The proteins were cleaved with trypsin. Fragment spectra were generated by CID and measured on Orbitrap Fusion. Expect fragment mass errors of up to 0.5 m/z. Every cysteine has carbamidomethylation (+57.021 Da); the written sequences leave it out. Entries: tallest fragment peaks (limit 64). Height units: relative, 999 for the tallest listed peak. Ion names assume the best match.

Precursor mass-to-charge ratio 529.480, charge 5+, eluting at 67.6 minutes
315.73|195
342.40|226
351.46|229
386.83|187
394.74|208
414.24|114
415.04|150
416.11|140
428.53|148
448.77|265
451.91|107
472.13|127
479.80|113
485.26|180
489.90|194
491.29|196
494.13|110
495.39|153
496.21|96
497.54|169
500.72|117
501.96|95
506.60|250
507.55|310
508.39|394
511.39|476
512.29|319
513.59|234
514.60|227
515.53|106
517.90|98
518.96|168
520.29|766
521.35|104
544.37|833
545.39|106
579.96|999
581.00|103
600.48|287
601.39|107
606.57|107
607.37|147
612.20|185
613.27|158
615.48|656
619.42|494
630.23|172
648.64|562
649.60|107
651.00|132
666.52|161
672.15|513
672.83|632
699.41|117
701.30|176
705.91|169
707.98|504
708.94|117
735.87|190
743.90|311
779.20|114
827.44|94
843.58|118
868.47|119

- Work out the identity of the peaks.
  y14++ 615.48; y15++ +N 672.83; y19++ 843.58; y21+++ +GI 619.42; y22+++ +S 648.64; b6 630.23; b7 +A 701.30; b14++ 651.00; b9-H2O 827.44; y13++ or b12++ 579.96; y16++ or b15++ 707.98; y18++ or b17++ 779.20

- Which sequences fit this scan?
  QASEITASGIEAAANAAGQAAAQAASGKK
How sure: 99%

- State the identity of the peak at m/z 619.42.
  That peak, m/z 619.42, is y21+++: the last 21 residues (GIEAAANAAGQAAAQAASGKK), charge 3+.

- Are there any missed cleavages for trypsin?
  1 missed, following K28.